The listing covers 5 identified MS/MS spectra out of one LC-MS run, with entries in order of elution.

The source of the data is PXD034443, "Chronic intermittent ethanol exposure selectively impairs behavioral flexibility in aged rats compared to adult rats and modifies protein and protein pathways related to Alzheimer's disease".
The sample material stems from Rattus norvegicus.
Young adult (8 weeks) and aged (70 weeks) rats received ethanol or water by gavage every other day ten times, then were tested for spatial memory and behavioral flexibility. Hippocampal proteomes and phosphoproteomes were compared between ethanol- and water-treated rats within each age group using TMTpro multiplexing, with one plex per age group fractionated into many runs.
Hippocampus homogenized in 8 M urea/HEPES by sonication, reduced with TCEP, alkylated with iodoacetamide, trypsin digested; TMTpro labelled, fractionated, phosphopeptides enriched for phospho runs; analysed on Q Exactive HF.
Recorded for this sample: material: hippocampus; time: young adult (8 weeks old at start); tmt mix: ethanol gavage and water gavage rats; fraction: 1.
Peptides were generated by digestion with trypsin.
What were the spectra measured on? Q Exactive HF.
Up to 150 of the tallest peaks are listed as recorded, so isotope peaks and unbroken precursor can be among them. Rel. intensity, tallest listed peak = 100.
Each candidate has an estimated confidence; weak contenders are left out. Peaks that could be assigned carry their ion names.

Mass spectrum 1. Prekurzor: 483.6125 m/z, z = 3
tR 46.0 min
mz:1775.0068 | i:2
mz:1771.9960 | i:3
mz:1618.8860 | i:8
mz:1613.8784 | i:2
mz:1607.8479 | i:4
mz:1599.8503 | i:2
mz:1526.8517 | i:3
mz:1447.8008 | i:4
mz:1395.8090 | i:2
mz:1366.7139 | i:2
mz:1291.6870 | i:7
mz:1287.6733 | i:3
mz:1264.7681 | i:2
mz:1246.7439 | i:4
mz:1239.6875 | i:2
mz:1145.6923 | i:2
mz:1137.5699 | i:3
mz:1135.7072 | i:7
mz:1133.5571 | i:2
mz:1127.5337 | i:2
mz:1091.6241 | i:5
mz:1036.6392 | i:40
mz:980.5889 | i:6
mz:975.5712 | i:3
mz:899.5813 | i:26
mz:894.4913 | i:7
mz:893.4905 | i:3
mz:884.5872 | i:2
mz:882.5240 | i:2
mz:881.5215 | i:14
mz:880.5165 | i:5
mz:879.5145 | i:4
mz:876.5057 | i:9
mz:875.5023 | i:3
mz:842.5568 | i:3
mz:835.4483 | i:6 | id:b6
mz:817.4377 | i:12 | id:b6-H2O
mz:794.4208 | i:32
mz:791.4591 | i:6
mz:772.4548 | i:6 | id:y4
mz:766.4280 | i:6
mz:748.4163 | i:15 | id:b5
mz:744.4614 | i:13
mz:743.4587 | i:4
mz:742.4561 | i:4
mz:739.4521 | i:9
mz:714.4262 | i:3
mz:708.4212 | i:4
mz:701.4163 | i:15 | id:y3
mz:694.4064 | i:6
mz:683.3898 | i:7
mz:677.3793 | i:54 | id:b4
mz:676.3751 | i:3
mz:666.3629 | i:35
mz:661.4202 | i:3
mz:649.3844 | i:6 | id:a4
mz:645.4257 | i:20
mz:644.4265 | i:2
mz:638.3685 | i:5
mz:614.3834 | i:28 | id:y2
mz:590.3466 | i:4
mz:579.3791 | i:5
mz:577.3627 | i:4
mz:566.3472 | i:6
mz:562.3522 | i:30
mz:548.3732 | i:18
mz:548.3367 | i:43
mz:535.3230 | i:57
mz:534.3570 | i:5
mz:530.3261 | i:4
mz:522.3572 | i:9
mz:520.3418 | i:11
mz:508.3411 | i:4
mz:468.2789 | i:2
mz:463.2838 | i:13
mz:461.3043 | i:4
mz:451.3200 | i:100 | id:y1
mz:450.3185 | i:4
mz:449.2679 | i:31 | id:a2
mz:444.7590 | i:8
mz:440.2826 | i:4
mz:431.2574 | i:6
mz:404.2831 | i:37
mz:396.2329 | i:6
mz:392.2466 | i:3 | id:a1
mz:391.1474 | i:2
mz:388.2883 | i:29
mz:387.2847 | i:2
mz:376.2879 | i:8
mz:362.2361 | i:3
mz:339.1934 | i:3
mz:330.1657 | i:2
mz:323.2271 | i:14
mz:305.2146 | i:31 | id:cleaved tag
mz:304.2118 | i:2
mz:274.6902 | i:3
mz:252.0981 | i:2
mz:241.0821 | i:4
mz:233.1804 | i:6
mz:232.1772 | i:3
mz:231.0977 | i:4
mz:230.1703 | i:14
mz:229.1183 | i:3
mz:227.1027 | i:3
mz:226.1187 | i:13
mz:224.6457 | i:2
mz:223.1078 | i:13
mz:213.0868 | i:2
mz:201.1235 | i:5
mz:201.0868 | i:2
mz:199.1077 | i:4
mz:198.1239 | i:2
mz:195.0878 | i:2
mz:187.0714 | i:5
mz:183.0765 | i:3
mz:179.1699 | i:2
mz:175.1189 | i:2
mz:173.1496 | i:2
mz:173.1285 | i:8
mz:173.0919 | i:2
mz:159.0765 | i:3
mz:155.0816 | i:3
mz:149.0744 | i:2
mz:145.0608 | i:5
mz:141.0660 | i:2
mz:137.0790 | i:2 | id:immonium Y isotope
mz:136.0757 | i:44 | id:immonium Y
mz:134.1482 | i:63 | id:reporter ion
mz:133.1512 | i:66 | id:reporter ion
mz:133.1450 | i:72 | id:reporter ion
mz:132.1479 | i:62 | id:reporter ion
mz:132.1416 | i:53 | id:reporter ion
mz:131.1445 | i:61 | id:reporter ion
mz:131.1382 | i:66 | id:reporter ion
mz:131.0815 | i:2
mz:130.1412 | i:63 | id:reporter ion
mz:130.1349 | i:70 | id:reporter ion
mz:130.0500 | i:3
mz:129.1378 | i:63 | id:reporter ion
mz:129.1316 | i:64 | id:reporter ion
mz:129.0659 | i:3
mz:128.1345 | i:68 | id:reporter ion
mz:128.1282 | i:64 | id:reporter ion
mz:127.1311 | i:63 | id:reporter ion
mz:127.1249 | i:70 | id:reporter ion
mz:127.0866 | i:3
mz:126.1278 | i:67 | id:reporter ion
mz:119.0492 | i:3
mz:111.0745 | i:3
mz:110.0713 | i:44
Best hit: [TMTpro]-DGSLASYK[TMTpro]
Est. probability: 90%

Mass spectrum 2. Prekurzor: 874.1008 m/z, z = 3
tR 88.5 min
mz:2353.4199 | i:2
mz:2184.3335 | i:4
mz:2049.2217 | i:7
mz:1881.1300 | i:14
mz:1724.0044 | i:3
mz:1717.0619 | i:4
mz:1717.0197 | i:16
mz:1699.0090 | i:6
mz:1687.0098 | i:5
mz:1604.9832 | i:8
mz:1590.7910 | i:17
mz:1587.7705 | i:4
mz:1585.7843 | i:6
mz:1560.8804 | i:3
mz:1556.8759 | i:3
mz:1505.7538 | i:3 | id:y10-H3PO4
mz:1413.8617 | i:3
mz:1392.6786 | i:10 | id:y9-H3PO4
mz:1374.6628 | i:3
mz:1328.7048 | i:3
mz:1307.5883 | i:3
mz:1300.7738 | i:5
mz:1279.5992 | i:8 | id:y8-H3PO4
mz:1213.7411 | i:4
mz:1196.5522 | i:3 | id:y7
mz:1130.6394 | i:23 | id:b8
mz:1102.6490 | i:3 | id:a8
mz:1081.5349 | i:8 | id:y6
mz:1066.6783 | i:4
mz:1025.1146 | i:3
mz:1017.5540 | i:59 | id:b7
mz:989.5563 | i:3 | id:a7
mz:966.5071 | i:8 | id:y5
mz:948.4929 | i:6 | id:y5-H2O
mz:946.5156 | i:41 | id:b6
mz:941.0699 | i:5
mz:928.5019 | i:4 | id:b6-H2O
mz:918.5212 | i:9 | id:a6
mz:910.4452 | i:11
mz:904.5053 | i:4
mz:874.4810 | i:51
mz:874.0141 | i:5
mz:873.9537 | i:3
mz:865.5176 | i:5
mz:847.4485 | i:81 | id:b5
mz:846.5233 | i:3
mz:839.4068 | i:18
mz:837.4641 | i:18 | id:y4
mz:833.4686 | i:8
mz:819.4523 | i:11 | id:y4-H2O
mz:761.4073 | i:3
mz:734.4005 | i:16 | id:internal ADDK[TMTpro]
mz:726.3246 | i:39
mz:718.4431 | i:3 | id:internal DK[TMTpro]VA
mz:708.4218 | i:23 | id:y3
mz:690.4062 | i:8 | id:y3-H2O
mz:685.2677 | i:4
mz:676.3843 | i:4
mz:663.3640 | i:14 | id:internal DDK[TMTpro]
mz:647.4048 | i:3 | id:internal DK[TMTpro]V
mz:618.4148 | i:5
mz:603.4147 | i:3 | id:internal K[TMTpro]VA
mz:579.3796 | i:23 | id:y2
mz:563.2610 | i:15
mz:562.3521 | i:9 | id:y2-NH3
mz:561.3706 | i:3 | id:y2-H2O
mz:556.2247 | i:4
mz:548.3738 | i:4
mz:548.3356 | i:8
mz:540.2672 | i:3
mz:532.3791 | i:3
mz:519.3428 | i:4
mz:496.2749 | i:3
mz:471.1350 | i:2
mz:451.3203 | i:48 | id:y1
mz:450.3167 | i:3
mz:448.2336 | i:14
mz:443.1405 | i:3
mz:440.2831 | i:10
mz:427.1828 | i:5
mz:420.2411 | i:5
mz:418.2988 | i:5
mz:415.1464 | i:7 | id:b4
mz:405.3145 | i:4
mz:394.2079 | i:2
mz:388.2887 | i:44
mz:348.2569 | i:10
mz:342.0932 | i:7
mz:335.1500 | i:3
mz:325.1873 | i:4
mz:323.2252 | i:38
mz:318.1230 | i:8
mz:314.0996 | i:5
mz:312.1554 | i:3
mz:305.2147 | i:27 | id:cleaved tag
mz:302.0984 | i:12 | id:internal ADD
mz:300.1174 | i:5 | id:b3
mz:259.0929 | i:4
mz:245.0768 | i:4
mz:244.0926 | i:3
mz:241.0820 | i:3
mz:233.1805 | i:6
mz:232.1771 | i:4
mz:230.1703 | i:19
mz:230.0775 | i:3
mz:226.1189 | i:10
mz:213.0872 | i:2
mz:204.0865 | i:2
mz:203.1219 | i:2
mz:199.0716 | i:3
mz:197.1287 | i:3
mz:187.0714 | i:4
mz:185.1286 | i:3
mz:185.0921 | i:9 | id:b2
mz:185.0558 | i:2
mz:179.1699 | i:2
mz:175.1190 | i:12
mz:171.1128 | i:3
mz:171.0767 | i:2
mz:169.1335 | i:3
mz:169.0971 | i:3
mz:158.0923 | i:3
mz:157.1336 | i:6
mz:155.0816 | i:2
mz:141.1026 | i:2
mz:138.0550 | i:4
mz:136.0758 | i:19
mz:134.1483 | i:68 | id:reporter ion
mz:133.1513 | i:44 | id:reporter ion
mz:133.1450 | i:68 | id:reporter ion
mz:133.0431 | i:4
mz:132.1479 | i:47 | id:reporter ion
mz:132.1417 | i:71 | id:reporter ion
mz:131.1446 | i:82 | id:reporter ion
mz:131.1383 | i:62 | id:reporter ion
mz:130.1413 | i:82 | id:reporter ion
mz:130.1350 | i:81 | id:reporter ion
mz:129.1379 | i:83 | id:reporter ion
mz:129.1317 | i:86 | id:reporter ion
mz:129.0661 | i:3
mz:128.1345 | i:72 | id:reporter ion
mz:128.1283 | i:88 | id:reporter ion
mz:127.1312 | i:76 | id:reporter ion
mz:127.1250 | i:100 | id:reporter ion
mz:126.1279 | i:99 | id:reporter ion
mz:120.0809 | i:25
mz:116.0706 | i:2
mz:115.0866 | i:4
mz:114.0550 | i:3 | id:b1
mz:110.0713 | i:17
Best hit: [Acetyl]-AADDK[TMTpro]VAILT[Phospho]DDEEEQK[TMTpro]
Est. probability: 99%

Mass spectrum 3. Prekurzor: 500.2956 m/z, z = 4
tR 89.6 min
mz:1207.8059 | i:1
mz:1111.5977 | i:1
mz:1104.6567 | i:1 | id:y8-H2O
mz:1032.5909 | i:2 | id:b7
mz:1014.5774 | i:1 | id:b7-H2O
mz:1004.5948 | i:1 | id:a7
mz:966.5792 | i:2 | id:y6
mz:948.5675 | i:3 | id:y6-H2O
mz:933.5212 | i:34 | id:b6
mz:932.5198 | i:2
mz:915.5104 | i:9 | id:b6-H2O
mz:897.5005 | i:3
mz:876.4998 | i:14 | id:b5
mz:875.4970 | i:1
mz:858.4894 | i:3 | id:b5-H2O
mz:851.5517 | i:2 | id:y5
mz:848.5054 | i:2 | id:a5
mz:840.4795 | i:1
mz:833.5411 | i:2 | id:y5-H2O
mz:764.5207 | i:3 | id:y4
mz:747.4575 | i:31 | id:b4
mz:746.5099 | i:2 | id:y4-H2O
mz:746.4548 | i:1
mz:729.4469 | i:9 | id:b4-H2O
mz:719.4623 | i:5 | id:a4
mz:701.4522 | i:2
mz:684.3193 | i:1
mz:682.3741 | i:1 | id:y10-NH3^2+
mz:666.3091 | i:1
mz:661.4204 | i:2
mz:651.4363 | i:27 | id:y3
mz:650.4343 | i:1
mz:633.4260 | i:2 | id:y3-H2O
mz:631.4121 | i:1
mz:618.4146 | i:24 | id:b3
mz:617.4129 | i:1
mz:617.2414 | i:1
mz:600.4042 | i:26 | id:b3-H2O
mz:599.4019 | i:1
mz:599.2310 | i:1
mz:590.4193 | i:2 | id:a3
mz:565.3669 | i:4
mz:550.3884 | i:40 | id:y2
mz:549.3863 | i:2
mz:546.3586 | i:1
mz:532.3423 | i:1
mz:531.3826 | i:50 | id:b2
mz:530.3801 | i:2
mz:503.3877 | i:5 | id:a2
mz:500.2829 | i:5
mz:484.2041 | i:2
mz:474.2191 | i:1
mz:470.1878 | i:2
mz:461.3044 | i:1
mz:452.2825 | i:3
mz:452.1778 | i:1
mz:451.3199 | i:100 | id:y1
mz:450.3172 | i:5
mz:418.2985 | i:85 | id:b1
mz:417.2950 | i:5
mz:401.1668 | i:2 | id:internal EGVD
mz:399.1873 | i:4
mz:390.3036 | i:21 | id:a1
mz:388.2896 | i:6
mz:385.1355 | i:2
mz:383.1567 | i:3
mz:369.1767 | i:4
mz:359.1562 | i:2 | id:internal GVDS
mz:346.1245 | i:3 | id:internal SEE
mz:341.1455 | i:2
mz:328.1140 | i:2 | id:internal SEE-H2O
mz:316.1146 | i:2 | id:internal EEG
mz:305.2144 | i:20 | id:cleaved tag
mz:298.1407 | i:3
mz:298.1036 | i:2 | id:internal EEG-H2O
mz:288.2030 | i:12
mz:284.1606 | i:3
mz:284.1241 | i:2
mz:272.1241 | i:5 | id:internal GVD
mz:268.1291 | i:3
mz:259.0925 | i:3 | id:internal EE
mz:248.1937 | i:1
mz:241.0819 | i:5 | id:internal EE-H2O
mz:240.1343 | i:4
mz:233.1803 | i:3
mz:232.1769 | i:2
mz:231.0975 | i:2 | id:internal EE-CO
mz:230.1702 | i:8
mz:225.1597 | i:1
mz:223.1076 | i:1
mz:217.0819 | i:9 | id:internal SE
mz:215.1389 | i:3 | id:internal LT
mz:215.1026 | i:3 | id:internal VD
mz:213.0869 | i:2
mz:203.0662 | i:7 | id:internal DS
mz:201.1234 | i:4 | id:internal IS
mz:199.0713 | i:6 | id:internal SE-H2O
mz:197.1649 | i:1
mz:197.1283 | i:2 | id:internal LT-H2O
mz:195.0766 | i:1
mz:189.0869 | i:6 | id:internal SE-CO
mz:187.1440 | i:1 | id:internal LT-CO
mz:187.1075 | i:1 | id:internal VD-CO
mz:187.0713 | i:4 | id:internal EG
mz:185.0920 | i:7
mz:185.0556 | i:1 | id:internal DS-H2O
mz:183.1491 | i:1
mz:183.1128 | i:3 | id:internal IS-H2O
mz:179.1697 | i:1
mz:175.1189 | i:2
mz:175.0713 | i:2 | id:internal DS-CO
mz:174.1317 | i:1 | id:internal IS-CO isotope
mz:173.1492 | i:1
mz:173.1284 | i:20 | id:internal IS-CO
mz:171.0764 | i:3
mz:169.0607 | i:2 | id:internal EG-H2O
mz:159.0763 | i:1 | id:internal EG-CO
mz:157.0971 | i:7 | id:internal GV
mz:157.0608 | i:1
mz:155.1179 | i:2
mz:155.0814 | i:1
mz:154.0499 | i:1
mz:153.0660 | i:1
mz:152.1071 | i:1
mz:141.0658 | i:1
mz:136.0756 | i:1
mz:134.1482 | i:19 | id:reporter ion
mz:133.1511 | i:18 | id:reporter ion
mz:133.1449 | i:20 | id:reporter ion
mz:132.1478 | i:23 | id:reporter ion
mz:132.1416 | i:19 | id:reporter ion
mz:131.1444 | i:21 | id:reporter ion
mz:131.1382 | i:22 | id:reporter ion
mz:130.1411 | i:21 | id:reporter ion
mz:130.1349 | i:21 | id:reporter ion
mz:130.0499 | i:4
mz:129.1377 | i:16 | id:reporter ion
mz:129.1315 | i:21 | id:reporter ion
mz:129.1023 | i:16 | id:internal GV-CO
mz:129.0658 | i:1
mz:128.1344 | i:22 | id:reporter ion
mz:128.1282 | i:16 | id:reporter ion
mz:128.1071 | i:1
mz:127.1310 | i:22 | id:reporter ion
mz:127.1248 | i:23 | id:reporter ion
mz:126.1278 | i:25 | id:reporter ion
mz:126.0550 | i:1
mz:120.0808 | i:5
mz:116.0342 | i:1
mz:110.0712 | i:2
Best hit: [TMTpro]-LISEEGVDSLTVK[TMTpro]
Est. probability: 99%

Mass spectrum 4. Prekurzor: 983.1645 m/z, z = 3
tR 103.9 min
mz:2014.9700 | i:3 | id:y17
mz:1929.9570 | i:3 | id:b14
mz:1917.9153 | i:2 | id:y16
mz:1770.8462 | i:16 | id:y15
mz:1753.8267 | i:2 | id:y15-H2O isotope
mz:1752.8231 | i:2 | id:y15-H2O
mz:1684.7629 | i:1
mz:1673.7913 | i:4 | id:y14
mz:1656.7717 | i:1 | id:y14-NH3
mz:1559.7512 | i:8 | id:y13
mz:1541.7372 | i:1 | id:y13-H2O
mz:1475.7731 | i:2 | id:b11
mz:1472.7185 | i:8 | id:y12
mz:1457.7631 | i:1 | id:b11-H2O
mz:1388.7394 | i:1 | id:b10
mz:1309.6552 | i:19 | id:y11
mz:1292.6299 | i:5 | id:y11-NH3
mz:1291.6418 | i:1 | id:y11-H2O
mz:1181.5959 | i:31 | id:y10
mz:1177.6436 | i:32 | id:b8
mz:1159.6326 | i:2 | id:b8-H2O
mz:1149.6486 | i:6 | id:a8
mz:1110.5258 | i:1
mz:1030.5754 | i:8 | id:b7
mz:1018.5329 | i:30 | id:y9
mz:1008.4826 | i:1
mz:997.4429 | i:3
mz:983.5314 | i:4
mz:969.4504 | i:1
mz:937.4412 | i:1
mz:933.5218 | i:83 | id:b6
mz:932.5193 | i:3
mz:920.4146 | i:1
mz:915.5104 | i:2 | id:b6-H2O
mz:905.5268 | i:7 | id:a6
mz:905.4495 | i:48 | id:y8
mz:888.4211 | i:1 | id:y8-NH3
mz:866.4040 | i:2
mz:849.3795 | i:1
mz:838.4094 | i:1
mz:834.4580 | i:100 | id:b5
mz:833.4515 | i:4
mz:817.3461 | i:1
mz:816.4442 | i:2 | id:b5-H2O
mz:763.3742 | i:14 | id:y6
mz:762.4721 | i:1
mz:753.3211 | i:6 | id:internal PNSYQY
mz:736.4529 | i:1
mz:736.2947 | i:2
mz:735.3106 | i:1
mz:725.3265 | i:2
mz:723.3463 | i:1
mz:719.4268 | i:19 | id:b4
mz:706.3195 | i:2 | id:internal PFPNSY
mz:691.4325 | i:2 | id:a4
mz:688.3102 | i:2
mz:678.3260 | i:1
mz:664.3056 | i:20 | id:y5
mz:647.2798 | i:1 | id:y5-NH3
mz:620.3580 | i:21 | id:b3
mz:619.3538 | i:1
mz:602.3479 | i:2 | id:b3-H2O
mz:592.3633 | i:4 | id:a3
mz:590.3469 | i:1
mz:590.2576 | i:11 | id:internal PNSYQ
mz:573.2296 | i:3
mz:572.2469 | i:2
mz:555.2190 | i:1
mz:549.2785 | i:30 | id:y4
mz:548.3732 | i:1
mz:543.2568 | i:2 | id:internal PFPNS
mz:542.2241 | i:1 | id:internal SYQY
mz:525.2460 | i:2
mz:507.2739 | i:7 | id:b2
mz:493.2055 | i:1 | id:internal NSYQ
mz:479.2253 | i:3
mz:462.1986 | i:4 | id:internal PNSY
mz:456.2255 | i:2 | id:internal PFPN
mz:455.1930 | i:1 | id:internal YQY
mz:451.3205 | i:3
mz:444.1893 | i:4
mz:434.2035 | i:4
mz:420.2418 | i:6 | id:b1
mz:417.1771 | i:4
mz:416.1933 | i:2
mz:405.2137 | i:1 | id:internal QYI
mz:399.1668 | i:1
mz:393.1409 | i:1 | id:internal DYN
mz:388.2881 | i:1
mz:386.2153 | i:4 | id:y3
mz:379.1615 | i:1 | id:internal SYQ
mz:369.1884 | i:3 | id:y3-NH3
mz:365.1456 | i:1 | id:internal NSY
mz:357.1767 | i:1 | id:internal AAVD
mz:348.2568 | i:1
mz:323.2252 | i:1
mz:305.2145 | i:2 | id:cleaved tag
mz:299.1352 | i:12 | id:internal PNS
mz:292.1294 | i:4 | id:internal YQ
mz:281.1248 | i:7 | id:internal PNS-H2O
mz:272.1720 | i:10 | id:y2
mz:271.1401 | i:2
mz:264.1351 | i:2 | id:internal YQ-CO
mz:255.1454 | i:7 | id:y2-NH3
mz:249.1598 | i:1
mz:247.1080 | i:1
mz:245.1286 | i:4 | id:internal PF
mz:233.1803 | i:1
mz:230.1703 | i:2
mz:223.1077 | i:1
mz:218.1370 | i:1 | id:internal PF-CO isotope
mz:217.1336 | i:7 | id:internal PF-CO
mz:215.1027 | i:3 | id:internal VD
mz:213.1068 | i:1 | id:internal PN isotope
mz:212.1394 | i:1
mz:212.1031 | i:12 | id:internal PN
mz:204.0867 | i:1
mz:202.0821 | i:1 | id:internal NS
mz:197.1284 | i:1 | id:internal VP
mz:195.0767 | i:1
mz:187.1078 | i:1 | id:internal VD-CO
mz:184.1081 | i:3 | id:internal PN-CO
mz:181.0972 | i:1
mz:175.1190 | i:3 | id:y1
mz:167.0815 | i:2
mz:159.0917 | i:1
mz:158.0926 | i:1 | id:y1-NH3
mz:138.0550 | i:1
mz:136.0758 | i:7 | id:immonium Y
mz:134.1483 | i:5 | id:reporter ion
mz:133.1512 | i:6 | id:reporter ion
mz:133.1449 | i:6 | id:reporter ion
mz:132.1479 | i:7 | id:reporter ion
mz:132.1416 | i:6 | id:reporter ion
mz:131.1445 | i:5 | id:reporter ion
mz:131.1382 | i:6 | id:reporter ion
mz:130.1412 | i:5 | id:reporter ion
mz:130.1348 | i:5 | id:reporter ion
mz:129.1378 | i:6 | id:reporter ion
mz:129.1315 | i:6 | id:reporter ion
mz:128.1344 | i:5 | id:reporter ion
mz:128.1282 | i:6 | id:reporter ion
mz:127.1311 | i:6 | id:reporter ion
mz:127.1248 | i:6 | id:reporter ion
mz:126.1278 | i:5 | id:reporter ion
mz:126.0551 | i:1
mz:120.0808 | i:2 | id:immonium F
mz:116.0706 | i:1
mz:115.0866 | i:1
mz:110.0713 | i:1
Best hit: [TMTpro]-DSLVDVPFPNSYQYIAAVDYNPR
Est. probability: 99%

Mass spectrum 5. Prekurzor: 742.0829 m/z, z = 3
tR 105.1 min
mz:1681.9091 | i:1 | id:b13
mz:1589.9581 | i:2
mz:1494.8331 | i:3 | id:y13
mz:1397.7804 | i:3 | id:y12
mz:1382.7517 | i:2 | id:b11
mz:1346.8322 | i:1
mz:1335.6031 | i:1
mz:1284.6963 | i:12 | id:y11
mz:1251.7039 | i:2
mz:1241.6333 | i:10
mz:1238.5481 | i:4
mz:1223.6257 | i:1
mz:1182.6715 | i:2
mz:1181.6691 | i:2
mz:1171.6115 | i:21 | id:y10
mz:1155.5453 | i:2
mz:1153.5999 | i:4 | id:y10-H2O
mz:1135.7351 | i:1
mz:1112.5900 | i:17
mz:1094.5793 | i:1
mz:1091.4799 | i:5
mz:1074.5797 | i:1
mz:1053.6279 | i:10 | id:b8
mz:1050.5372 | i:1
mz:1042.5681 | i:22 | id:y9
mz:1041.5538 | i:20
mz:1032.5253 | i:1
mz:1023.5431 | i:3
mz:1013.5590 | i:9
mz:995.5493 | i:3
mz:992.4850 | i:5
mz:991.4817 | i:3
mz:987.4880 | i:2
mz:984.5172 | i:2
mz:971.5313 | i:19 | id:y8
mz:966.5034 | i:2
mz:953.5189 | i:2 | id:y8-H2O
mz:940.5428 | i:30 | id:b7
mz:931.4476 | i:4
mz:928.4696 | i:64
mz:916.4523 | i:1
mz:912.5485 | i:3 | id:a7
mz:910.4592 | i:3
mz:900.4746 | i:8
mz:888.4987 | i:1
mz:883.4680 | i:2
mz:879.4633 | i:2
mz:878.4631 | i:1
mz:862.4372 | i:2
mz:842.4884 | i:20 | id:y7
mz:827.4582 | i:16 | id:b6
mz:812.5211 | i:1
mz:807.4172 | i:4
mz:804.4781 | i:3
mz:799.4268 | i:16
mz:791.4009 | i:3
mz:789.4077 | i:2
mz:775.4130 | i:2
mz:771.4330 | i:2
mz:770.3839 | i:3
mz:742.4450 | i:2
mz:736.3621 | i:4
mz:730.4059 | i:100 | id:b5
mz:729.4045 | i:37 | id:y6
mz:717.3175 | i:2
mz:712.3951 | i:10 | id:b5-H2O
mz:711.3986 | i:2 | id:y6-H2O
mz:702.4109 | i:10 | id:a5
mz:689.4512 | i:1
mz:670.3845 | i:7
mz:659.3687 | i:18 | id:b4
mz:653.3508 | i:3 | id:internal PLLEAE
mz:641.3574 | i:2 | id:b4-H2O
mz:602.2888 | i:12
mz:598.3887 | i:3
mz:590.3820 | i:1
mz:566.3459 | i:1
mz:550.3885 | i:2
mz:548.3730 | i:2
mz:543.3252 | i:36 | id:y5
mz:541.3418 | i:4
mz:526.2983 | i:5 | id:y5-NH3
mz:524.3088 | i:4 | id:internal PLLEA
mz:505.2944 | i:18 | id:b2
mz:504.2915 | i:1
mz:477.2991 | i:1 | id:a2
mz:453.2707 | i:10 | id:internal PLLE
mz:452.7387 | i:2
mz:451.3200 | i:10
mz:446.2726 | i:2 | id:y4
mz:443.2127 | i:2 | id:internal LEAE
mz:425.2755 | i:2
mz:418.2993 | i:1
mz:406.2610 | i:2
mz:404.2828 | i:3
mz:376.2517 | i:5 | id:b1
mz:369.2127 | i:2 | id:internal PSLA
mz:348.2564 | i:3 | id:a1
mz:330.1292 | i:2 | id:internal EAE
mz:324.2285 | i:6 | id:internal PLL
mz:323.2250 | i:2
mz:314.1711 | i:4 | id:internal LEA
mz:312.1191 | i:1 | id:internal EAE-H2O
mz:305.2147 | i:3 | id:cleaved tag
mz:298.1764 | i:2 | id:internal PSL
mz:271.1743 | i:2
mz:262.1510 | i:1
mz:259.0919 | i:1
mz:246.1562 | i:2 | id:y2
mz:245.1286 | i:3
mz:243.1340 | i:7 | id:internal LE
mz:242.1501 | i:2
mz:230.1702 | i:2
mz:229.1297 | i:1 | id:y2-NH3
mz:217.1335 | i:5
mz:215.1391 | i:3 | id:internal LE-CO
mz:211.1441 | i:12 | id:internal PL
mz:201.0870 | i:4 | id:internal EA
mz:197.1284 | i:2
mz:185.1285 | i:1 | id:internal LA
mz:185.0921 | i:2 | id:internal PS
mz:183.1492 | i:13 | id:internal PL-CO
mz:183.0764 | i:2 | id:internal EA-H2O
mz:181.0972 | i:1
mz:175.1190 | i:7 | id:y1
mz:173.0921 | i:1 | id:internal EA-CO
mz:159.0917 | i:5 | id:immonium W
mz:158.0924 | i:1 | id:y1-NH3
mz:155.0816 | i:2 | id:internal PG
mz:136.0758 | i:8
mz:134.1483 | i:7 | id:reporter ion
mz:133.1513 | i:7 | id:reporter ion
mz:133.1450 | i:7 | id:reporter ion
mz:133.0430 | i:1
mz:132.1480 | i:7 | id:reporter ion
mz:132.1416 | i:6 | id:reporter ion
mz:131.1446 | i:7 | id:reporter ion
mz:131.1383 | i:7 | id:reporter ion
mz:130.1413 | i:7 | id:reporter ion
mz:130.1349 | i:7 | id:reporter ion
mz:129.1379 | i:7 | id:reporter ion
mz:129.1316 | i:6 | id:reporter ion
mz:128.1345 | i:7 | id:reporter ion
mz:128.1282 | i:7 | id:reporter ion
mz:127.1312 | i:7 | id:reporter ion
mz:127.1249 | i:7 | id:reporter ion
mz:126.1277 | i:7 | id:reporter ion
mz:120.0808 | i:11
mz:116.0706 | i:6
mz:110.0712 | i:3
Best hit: [TMTpro]-AEPGAPLLEAELWPSLAR
Est. probability: 99%